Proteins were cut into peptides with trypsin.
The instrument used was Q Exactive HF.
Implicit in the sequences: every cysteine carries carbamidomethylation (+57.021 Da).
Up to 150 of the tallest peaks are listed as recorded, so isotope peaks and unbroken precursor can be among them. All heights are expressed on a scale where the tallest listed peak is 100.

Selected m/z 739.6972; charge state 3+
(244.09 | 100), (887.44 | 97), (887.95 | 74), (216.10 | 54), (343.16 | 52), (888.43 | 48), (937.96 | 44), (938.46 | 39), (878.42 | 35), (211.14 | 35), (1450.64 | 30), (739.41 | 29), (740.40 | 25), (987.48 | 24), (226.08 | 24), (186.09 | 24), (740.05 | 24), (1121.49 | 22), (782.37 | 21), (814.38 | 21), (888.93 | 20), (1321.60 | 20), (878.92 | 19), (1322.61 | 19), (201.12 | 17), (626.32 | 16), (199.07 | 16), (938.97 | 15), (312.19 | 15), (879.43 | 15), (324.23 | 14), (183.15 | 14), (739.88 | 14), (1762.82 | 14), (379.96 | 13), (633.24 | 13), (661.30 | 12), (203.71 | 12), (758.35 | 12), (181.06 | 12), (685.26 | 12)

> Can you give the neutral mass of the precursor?
2216.070 Da; that is (m/z − 1.00728) times 3.

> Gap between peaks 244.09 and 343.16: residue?
For a gap of 99.07, the match is valine (V), with residue mass 99.07.

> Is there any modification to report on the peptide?
Negative.

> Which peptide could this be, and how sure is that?
NEVTPLIESIDQHDHENVK
Chance of being right: 99%

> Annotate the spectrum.
183.15 internal-PL-CO | 201.12 internal-VT | 211.14 internal-PL | 216.10 a2 | 226.08 b2-H2O | 244.09 b2 | 312.19 internal-TPL | 324.23 internal-PLI | 343.16 b3 | 626.32 y5 | 661.30 y11++ | 782.37 y13++ | 878.42 y7 | 887.44 y15++ | 887.95 y15++ isotope | 937.96 y16++ | 987.48 y17++ | 1121.49 y9 | 1321.60 y11 | 1322.61 y11 isotope | 1450.64 y12

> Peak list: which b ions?
b2 and b3.

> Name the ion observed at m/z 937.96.
It is y16++ at m/z 937.96: the last 16 residues (TPLIESIDQHDHENVK), charge 2+.

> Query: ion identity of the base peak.
The peak at m/z 244.09 is b2: the first 2 residues (NE), charge 1+.

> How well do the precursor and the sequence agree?
The theoretical value, m/z 739.6976, yields a relative error of -0.5 ppm.